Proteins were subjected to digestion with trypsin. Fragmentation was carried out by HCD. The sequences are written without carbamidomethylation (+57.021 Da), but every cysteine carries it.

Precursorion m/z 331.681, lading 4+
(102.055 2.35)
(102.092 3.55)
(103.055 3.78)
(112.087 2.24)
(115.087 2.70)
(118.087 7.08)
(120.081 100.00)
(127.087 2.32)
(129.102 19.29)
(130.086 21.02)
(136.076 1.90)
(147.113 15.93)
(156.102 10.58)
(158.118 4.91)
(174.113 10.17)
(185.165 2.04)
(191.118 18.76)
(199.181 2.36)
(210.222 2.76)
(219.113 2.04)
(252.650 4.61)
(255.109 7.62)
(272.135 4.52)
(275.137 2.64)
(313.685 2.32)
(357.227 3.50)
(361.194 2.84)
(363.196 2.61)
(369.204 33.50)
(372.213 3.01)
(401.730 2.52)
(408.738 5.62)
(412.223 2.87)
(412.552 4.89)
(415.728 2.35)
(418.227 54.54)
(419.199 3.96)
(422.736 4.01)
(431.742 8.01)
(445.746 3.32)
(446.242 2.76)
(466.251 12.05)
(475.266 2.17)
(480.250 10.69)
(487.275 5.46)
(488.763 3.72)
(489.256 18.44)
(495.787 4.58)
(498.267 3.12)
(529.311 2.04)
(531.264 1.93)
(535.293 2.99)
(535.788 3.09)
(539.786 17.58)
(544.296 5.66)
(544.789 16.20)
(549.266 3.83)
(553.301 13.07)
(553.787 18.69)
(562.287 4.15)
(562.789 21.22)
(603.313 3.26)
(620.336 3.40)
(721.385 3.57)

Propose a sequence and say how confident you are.
AFDRITTRSEK
Assignment confidence: 99%
Lower-ranked matches: none

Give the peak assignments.
102.055 is E immonium, 112.087 is R-NH3 immonium, 120.081 is F immonium, 129.102 is y(1)-H2O, 130.086 is y(1)-NH3, 147.113 is y(1), 191.118 is a(2), 219.113 is b(2), 272.135 is int DR, 361.194 is y(6)^2, 369.204 is y(9)^3, 418.227 is y(10)^3, 487.275 is y(8)-NH3^2, 495.787 is y(8)^2, 544.296 is y(9)-H2O^2, 544.789 is y(9)-NH3^2, 553.301 is y(9)^2, 620.336 is y(5), 721.385 is y(6)

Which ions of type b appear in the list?
b2.

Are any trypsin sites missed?
The enzyme failed to cut after R4 and R8, giving a count of 2.

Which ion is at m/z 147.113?
The peak at m/z 147.113 is the ion y(1), which here means the last residue (K), charge 1+.